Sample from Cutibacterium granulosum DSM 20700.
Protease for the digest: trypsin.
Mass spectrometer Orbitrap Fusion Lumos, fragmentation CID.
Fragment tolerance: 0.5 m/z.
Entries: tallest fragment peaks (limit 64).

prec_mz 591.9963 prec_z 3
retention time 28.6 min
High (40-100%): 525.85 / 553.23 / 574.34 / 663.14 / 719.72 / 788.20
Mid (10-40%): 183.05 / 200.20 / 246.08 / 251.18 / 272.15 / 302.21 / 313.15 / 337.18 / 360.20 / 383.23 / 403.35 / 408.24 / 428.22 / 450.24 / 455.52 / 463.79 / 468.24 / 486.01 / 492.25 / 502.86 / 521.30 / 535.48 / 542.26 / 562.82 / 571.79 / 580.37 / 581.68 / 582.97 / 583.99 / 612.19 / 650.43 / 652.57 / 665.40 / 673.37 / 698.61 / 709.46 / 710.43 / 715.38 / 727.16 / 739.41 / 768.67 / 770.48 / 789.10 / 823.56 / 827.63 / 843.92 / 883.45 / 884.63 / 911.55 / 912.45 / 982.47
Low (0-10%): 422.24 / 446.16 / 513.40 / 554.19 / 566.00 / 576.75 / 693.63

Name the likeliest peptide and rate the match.
  AQHLAEVVRPALEQGR [secure, 99%]

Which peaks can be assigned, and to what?
  360.20 y3
  673.37 y6
  770.48 y7
  463.79 y8++
  513.40 y9++
  562.82 y10++
  663.14 y12++
  719.72 y13++
  788.20 y14++
  525.85 y14+++
  200.20 b2
  337.18 b3
  450.24 b4
  521.30 b5
  650.43 b6
  502.86 b9++
  183.05 b2-NH3

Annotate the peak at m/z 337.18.
Identity of m/z 337.18: b3 - the first 3 residues (AQH), charge 1+.

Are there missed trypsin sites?
Missed sites: 0.